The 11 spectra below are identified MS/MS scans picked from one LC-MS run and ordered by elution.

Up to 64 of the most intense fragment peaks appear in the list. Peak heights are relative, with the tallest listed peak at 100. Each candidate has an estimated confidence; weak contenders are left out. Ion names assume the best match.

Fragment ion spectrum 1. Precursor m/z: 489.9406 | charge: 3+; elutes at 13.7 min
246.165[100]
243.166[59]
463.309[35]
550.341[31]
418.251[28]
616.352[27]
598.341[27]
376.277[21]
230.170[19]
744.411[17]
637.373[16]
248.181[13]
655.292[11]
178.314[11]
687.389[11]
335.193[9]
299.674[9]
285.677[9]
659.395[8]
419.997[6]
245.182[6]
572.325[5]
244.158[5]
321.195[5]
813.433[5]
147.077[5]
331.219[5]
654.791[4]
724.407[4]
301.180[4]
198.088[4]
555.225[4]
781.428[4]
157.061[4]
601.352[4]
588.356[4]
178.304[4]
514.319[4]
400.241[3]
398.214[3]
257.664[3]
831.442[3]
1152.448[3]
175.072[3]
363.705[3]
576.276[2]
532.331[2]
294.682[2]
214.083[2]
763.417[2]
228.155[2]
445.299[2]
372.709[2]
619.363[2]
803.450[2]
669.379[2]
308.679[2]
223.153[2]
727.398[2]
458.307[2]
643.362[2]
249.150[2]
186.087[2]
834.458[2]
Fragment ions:
y1 +K(+229.16) 376.28
y2 +S 463.31
y3 +S 550.34
y4 +S 637.37
y5 +S 724.41
y6 +G 781.43
b1 +(+229.16)-T 331.22
b2 +S 418.25
b4 +PT 616.35
b5 +A 687.39
b6 +G 744.41
b7 +S 831.44
y2-18 445.30
y2-18^2 223.15
y3-18 532.33
y4-18 619.36
y6-18 763.42
y7-18 834.46
b2-18 400.24
b4-18 598.34
b5-18 669.38
b7-18 813.43
a4 588.36
a5 659.40
a7 803.45
internal SS-28 147.08
internal SS-18 157.06
internal SS 175.07
cleaved tag 230.17
Best match: (+229.16)-TSPTAGSSSSK(+229.16) - 99%

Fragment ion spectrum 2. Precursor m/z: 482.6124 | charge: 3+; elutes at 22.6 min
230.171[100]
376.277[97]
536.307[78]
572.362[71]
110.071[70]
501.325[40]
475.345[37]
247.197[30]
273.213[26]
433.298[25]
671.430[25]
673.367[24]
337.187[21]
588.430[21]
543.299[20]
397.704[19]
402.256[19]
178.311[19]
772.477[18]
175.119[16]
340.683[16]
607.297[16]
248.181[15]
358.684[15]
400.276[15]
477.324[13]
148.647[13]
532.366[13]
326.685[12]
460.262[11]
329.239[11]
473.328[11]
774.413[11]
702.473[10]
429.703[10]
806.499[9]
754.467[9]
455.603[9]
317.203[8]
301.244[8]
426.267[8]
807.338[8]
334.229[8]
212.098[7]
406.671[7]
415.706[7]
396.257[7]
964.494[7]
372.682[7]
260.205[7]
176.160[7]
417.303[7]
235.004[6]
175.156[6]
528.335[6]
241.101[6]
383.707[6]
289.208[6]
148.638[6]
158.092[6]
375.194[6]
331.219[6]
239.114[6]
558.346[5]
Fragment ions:
y1 +K(+229.16) 376.28
y2 +V 475.35
y3 +L 588.43
y4 +N 702.47
b2 +(+229.16)-ET 460.26
b3 +M(+15.99) 607.30
b4^2 +H 372.68
b5^2 +N 429.70
b3-64 543.30
a1 331.22
immonium H 110.07
cleaved tag 230.17
Best match: (+229.16)-ETM(+15.99)HNLVK(+229.16) - 95%; else (+229.16)-TEM(+15.99)HNLVK(+229.16) - 5%
Two adjacent residues could be the other way round.
Probable second peptide in the scan: (+229.16)-TAVAVTHC(+57.02)K(+229.16) (3+, m/z 482.28): b2 402.26, b3 501.33, y2 536.31, b4 572.36, b5 671.43, y3 673.37, b6 772.48, y4 774.41

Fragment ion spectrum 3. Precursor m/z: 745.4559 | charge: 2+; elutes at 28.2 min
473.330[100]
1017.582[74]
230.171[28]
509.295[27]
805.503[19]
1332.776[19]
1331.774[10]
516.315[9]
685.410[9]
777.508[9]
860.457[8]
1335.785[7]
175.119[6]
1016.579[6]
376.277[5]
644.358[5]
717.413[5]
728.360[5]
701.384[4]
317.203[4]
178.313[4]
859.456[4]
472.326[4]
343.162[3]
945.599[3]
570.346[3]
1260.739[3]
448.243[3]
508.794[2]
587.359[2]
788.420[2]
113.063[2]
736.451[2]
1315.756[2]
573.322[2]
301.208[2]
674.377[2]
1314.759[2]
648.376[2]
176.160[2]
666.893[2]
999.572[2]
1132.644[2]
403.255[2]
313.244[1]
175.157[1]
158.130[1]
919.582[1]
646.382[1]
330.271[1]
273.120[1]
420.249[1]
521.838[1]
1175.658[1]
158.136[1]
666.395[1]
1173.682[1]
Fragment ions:
y1 +K(+229.16) 376.28
y2 +P 473.33
y4 +PD 685.41
y5^2 +K(+229.16) 521.84
y6^2 +M 587.36
b1 +(+229.16)-S 317.20
b2 +M 448.24
b3 +K(+229.16) 805.50
b5 +PD 1017.58
b5^2 509.30
y3-18 570.35
b5-18 999.57
a2 420.25
a3 777.51
precursor-18^2 736.45
internal MK(+229.16)PD 701.38
cleaved tag 230.17
Best match: (+229.16)-SMK(+229.16)PDPK(+229.16) - 90%

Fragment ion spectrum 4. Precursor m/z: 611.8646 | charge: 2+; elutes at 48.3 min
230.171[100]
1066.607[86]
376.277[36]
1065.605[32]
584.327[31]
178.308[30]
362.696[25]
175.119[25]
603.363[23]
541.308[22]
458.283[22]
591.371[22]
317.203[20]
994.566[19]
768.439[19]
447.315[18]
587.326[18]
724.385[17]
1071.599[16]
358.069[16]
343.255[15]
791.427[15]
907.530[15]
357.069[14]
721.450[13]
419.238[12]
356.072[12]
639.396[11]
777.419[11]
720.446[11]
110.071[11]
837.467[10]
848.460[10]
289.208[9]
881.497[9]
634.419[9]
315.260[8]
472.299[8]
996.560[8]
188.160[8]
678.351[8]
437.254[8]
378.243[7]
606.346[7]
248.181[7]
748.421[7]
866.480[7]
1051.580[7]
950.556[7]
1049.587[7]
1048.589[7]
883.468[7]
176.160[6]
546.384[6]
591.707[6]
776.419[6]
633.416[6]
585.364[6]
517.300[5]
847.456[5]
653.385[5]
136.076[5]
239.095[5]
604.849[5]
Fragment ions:
y1 +K(+229.16) 376.28
y2 +A 447.32
y3 +V 546.38
y4 +S 633.42
y5 +S 720.45
b1 +(+229.16)-S 317.20
b5 776.42
b6 +A 847.46
a1 289.21
a5 748.42
cleaved tag 230.17
Best match: (+229.16)-SWSSVAK(+229.16) - 90%

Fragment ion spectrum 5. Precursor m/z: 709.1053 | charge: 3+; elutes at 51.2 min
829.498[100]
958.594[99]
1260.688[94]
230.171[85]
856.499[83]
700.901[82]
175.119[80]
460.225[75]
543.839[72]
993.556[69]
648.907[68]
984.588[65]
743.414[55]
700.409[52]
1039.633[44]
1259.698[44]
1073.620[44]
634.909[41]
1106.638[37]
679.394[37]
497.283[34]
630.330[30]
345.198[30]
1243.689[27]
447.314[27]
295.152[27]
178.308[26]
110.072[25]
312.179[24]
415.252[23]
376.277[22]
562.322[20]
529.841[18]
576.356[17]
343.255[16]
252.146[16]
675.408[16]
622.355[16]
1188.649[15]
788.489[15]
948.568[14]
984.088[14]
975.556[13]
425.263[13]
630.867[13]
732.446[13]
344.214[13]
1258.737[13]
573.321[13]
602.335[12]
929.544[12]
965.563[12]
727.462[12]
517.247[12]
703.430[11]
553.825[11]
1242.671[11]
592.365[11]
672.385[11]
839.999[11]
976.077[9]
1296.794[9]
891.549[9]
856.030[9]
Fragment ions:
y1 +K(+229.16) 376.28
y2 +A 447.31
y3 +E 576.36
y5 +GV 732.45
y6 +P 829.50
y8 +PL 1039.63
y10^2 +GK(+229.16) 727.46
y13^2 +GTV 856.03
y14^2 +A 891.55
b1 +(+229.16)-N 344.21
b2 +A 415.25
b4 +GT 573.32
b5 +V 672.39
b7^2 +GK(+229.16) 543.84
b8^2 +P 592.37
b9^2 +L 648.91
b13^2 840.00
precursor-17^3 703.43
cleaved tag 230.17
Best match: (+229.16)-NAGTVGK(+229.16)PLPGVEAK(+229.16) - 99%

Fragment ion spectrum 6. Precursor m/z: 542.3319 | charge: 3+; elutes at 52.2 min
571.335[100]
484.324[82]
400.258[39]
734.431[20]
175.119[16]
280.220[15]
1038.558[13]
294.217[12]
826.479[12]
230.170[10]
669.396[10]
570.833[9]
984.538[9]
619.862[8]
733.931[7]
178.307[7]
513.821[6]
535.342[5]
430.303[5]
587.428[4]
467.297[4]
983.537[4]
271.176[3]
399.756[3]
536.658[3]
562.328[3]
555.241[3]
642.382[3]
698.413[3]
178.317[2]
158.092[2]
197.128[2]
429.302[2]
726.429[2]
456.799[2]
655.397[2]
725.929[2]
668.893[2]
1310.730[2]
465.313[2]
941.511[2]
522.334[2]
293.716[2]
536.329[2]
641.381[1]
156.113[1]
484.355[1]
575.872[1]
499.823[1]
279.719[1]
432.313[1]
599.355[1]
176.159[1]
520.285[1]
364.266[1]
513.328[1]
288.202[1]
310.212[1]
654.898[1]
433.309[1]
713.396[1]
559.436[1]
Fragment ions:
y1 +R 175.12
y2 +L 288.20
y4 +PV 484.32
y5 +D 599.36
y6 +N 713.40
y7 +L 826.48
y8 +D 941.51
y9 +P 1038.56
b1 +(+229.16)-K(+229.16) 587.43
b1^2 294.22
b3^2 +PD 400.26
b4^2 +L 456.80
b5^2 +N 513.82
b6^2 +D 571.34
b7^2 +P 619.86
b8^2 +V 669.40
y1-17 158.09
y2-17 271.18
y4-17 467.30
b6-18^2 562.33
a1 559.44
precursor-18^3 536.33
precursor-17^3 536.66
internal PV 197.13
internal PVL 310.21
internal PDLND 555.24
cleaved tag 230.17
Best match: (+229.16)-K(+229.16)PDLNDPVLR - 99%

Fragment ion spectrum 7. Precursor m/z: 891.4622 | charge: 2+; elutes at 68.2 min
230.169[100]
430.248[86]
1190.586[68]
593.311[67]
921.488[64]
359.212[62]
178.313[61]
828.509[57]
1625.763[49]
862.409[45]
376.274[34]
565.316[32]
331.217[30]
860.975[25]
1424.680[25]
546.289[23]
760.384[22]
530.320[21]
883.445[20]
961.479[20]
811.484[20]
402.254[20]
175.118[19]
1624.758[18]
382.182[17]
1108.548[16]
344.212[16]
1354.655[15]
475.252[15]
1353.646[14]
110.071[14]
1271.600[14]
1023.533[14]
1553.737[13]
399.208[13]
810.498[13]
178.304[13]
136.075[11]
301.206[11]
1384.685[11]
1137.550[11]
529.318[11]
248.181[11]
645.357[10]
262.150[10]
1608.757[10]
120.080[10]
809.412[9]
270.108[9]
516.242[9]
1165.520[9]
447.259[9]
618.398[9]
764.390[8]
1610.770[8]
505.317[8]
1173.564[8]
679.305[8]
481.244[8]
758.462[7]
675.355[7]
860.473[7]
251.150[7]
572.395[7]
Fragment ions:
y1 +K(+229.16) 376.27
y2 +E 505.32
y3 +I 618.40
b1 +(+229.16)-N 344.21
b2 +M 475.25
b3 +A 546.29
b4 +V 645.36
b5 +D 760.38
a2 447.26
cleaved tag 230.17
Best match: (+229.16)-NMAVDMGSEIEK(+229.16) - 90%

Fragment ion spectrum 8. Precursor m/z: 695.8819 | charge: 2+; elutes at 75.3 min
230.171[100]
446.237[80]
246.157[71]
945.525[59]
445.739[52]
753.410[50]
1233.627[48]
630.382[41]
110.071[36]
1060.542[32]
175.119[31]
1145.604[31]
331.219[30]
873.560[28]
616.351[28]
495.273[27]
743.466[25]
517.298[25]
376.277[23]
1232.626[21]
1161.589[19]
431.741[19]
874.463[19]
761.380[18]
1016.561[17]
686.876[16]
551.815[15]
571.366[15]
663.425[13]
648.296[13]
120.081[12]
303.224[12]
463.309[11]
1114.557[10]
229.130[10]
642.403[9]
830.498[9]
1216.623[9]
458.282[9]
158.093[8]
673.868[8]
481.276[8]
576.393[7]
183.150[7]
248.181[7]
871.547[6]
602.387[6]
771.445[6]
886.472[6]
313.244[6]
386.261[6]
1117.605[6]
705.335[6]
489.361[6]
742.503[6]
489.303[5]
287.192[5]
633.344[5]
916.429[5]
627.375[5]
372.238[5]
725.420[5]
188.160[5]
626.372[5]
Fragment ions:
y1 +R 175.12
y2 +A 246.16
y4 +AE 446.24
y6 +SD 648.30
y7 +L 761.38
y8 +L 874.46
y9 +W 1060.54
b1 +(+229.16)-T 331.22
b2 +W 517.30
b3 +L 630.38
b4 +L 743.47
b5 +S 830.50
b6 +D 945.53
b7 +A 1016.56
b8 +E 1145.60
y1-17 158.09
y2-17 229.13
a1 303.22
a2 489.30
a3 602.39
a8 1117.61
precursor-18^2 686.88
cleaved tag 230.17
Best match: (+229.16)-TWLLSDAEAR - 99%

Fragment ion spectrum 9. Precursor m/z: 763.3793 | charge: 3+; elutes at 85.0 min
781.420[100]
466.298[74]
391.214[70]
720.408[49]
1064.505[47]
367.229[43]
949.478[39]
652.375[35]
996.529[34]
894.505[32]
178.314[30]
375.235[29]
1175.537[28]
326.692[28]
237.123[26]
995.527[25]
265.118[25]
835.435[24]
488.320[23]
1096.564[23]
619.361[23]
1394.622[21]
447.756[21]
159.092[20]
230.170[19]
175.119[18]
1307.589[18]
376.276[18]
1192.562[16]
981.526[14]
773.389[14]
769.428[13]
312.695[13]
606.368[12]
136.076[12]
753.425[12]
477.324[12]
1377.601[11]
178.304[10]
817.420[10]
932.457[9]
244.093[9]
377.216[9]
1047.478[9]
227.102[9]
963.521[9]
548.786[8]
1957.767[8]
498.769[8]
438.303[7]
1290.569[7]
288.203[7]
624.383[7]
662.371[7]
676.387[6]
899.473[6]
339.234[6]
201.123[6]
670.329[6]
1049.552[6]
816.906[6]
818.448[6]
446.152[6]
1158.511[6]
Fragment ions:
y1 +R 175.12
y2 +L 288.20
y3 +S 375.24
y4 +L 488.32
y5 +M 619.36
y6 +T 720.41
y7 +D 835.44
y8 +N 949.48
y9 +D 1064.51
y10 +Q 1192.56
y11 +D 1307.59
y12 +S 1394.62
b1 +(+229.16)-H 367.23
b2 +V 466.30
b3 +W 652.38
b3^2 326.69
b4 +E 781.42
b4^2 391.21
b5 +L 894.51
b5^2 447.76
b7 +SD 1096.56
b7^2 548.79
b9^2 +QD 670.33
y7-18 817.42
y8-17 932.46
y9-17 1047.48
y10-17 1175.54
y11-17 1290.57
y12-17 1377.60
b6-18 963.52
a1 339.23
a2 438.30
a3 624.38
a4 753.43
internal LS 201.12
internal DQ 244.09
internal SDQD 446.15
immonium W 159.09
cleaved tag 230.17
Best match: (+229.16)-HVWELSDQDNDTMLSLR - 99%

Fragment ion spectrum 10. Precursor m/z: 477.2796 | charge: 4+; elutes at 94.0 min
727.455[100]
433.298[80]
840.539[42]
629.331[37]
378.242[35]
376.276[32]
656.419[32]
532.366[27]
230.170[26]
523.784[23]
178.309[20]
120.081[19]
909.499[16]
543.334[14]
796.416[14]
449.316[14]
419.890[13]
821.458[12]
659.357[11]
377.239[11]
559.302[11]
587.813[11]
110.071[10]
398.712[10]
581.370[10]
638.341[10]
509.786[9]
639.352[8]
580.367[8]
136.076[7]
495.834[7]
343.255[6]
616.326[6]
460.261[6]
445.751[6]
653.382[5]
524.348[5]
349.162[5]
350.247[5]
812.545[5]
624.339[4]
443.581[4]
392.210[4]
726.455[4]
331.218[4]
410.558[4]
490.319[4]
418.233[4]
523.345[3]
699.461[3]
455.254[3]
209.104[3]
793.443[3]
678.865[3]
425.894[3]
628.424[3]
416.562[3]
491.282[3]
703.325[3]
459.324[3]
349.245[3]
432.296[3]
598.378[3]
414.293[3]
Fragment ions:
y1 +K(+229.16) 376.28
y2 +G 433.30
y3 +V 532.37
b1 +(+229.16)-L 343.26
b5 659.36
b6 +H 796.42
b6^2 398.71
b7 +I 909.50
b7^2 455.25
b8^2 +H 523.78
b9^2 +A 559.30
b10^2 +G 587.81
b10^3 392.21
b11^2 +T 638.34
b11^3 425.89
b11-18^2 629.33
b12-18^2 678.87
immonium H 110.07
cleaved tag 230.17
Best match: (+229.16)-LSGGDHIHAGTVVGK(+229.16) - 99%

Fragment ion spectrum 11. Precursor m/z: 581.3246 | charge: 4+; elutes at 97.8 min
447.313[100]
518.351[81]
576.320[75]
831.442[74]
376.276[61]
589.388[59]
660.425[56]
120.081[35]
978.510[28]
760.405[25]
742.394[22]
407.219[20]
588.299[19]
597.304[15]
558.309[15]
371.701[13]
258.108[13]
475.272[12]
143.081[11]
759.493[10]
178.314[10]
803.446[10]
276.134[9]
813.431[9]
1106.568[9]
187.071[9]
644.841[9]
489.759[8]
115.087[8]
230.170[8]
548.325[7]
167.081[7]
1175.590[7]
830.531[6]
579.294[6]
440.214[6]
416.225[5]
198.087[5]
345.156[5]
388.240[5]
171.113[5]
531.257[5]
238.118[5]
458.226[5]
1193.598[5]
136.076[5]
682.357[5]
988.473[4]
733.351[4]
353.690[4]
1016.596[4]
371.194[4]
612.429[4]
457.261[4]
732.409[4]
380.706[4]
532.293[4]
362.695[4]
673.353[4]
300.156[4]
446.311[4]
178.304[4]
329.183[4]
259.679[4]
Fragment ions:
y1 +K(+229.16) 376.28
y2 +A 447.31
y3 +A 518.35
y3^2 259.68
y4 +A 589.39
y5 +A 660.43
y6 +V 759.49
y7 +A 830.53
y9 +GE 1016.60
b2 +(+229.16)-SA 388.24
b3 +S 475.27
b4 +T 576.32
b6 +PS 760.41
b7 +A 831.44
b8 +F 978.51
b9 +Q 1106.57
b10 +S 1193.60
b3-18 457.26
b4-18 558.31
b6-18 742.39
b7-18 813.43
b10-18 1175.59
a4 548.33
a6 732.41
a7 803.45
internal AA-28 115.09
internal AA 143.08
internal LG 171.11
internal GE 187.07
internal GEA 258.11
internal FQ 276.13
internal LGE 300.16
internal QSL 329.18
internal LGEA 371.19
internal PSAFQ 531.26
immonium F 120.08
cleaved tag 230.17
Best match: (+229.16)-SASTPSAFQSLGEAVAAAAK(+229.16) - 99%

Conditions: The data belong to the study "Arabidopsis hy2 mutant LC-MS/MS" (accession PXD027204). The biological source of the sample is Arabidopsis thaliana. Sample details: strain: Col-4; material: seedlings; genotype: wild type; medium: half-strength Murashige and Skoog, 1% sucrose, agar; fraction: 5. Peptides were generated by digestion with trypsin. The measurements used Orbitrap Fusion Lumos as the mass spectrometer and HCD for fragmentation.